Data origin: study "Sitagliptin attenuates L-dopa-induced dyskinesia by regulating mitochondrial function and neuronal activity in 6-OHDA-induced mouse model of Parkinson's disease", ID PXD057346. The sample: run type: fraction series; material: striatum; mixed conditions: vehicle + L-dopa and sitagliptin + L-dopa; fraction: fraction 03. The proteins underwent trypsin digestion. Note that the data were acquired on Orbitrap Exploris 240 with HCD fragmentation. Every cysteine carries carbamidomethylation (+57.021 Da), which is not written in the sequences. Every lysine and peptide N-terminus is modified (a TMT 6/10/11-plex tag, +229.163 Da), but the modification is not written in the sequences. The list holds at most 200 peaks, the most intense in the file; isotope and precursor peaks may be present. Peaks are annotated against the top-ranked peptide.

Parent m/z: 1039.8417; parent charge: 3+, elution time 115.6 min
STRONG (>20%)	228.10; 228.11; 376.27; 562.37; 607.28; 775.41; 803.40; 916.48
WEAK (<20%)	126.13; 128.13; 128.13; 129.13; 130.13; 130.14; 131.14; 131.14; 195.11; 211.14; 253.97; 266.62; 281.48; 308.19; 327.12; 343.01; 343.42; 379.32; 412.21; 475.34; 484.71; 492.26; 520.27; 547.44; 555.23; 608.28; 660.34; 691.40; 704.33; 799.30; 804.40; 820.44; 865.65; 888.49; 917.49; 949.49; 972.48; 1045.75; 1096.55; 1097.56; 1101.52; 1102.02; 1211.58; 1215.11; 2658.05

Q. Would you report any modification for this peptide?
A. Yes, list deamidation on N1.

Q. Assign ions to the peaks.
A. {"376.27": "y1", "475.34": "y2", "562.37": "y3", "691.40": "y4", "820.44": "y5", "949.49": "y6", "1096.55": "y7", "1211.58": "y8", "1101.52": "y17^2", "492.26": "b2", "607.28": "b3", "704.33": "b4", "803.40": "b5", "916.48": "b6", "775.41": "a5", "888.49": "a6", "195.11": "internal-PP", "211.14": "internal-LP", "308.19": "internal-LPP", "327.12": "internal-PDN", "520.27": "internal-PPLPD", "555.23": "internal-PDNID", "126.13": "tag reporter", "128.13": "tag reporter", "128.13": "tag reporter", "129.13": "tag reporter", "130.13": "tag reporter", "130.14": "tag reporter", "131.14": "tag reporter", "131.14": "tag reporter", "608.28": "b3+i", "804.40": "b5+i", "917.49": "b6+i", "1097.56": "y7+i", "1102.02": "y17^2+i"}

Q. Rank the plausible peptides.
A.
1) N[+0.9840]FDPVLPPLPDNIDEDFEEESVK (confidence 0.95)